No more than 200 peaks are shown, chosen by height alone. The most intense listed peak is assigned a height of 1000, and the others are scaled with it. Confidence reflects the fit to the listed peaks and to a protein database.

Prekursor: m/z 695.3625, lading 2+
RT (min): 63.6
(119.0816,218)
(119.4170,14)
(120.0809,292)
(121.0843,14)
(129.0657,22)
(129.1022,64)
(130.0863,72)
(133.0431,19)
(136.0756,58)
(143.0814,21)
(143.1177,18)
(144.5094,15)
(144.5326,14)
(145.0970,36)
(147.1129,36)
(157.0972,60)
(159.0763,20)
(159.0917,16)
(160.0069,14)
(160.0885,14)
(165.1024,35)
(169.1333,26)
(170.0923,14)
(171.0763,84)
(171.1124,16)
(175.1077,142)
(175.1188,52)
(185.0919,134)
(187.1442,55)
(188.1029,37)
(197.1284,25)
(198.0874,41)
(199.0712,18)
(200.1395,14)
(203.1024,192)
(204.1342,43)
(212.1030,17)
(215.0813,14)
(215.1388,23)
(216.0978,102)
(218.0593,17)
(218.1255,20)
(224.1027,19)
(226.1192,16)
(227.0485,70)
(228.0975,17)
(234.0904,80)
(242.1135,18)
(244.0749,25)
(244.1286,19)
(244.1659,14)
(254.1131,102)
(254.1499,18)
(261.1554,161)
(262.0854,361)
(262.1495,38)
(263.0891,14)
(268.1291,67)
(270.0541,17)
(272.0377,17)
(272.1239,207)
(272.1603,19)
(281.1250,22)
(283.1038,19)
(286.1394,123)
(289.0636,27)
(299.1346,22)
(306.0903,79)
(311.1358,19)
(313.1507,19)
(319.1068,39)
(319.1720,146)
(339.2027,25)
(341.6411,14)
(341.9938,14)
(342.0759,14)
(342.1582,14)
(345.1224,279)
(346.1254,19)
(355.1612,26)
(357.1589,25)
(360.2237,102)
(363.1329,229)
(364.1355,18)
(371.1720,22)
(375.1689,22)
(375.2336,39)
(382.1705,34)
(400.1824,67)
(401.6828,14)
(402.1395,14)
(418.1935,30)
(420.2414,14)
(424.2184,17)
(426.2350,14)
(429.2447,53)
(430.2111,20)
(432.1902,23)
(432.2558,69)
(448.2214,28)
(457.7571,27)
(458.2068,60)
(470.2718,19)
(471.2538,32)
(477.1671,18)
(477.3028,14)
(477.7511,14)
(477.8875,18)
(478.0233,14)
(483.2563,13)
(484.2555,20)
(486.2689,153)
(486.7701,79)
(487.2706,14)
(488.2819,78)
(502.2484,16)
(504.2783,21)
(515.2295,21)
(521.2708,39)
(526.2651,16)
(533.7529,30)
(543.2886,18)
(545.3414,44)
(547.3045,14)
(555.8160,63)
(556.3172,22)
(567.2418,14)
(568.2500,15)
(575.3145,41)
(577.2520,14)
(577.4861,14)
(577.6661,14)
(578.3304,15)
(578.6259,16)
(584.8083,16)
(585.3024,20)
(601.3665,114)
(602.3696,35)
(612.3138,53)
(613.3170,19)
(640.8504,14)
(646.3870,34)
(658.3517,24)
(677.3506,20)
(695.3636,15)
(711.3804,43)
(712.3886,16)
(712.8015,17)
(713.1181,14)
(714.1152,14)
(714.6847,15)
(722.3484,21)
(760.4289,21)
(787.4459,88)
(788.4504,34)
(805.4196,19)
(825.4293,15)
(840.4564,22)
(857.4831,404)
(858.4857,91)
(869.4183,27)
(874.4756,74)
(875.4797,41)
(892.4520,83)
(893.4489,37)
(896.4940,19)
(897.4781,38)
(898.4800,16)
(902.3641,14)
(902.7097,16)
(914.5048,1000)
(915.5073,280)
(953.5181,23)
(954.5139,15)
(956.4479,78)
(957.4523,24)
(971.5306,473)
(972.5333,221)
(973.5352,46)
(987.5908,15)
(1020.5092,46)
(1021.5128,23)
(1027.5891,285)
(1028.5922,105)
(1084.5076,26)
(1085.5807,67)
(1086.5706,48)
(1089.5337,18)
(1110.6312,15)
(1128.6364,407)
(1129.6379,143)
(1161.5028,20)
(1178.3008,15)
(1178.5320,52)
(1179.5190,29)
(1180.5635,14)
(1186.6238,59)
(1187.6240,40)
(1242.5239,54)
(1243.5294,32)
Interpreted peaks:
175.1188  y1
262.1495  y2
319.1720  y3
432.2558  y4
545.3414  y5
646.3870  y6
760.4289  y7
857.4831  y8
429.2447  y8²⁺
914.5048  y9
457.7571  y9²⁺
1027.5891  y10
1128.6364  y11
262.0854  b2
363.1329  b3
840.4564  y8-NH3
420.2414  y8-H2O²⁺
896.4940  y9-H2O
897.4781  y9-NH3
1110.6312  y11-H2O
555.8160  y11-H2O²⁺
244.0749  b2-H2O
345.1224  b3-H2O
458.2068  b4-H2O
515.2295  b5-H2O
234.0904  a2
695.3636  precursor²⁺
143.1177  IG-CO internal
171.1124  IG internal
187.1442  TI-CO internal
188.1029  NT-CO internal
197.1284  TI-H2O internal
198.0874  NT-H2O internal
212.1030  PN internal
215.1388  TI internal
216.0978  NT internal
254.1499  TIG-H2O internal
272.1603  TIG internal
313.1507  PNT internal
357.1589  C(cam)TI-H2O internal
375.1689  C(cam)TI internal
426.2350  PNTL internal
432.1902  C(cam)TIG internal
133.0431  imm C(cam)
263.0891  b2 13C
346.1254  b3-H2O 13C
364.1355  b3 13C
556.3172  y11-H2O²⁺ 13C
858.4857  y8 13C
898.4800  y9-NH3 13C
915.5073  y9 13C
1028.5922  y10 13C
1129.6379  y11 13C
ID: TC(cam)TIGPNTLIGSR, very strong
Molecular formula: C57H100N18O20S | Monoisotopic mass: 1388.7082 Da | Precursor error: +1.6 ppm | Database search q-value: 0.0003 | Source protein: Translation initiation factor eIF2B subunit epsilon (A0A0F7SM96) | Protein positions: 336-348 | Observed mass: 1388.710 Da

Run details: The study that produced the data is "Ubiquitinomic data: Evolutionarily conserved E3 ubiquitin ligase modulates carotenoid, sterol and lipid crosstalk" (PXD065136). The sample analysed here came from Phaffia rhodozyma. Recorded for this sample: strain: CBS 6938; material: cells; time: 12 h culture; extract: K-ε-GG ubiquitin remnant peptide enrichment. Enzyme: trypsin. Precursors were fragmented using HCD; instrument: Q Exactive HF-X.